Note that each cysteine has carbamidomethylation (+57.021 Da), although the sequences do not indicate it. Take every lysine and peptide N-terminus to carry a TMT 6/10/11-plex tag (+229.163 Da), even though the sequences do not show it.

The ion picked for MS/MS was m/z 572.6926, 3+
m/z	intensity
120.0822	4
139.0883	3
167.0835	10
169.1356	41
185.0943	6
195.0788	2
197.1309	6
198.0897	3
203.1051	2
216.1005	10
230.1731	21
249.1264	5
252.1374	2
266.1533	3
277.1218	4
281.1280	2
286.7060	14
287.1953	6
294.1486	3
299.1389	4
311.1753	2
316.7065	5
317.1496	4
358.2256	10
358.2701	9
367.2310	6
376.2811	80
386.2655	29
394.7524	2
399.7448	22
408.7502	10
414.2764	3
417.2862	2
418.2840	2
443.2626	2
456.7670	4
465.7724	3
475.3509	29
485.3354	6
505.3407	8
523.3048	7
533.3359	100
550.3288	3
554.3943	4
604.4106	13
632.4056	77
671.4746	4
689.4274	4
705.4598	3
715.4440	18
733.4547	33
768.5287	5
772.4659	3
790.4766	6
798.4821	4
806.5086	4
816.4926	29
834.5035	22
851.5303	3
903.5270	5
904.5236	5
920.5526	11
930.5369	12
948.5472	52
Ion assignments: 120.0822 (imm. F), 169.1356 (internal PV-CO), 185.0943 (internal TT-H2O), 197.1309 (internal PV), 198.0897 (internal TN-H2O), 203.1051 (internal TT), 216.1005 (internal TN), 230.1731 (intact tag), 286.7060 (y3++), 287.1953 (b1+), 299.1389 (internal TTN-H2O), 311.1753 (internal NPV), 317.1496 (internal TTN), 358.2701 (a2+), 376.2811 (y1+), 386.2655 (b2+), 475.3509 (y2+), 505.3407 (a3+), 533.3359 (b3+), 554.3943 (y3-H2O+), 604.4106 (a4+), 632.4056 (b4+), 671.4746 (y4+), 705.4598 (a5+), 715.4440 (y11++), 733.4547 (b5+), 768.5287 (y5+), 806.5086 (a6+), 816.4926 (b6-H2O+), 834.5035 (b6+), 920.5526 (a7+), 930.5369 (b7-H2O+), 948.5472 (b7+)
Best hit: GVFVTTNPVPVK
Match confidence: very strong
Molecular formula: C75[13C]8H136N16[15N]2O20
Bonds covered: 11 of 11
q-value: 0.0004
Source protein: 4-hydroxy-tetrahydrodipicolinate synthase (dapA, B8FQY8)
Precursor neutral mass: 1715.056 Da
Stretches of unproven order: none

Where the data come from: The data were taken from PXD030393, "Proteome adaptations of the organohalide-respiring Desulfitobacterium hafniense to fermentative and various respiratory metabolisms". Derived from Desulfitobacterium hafniense DCB-2. The sample: strain: DCB-2; material: cells; extract: OFF-Gel peptide fraction; fraction: 12. The digesting enzyme was trypsin. Run on Orbitrap Fusion Lumos, fragmented with HCD.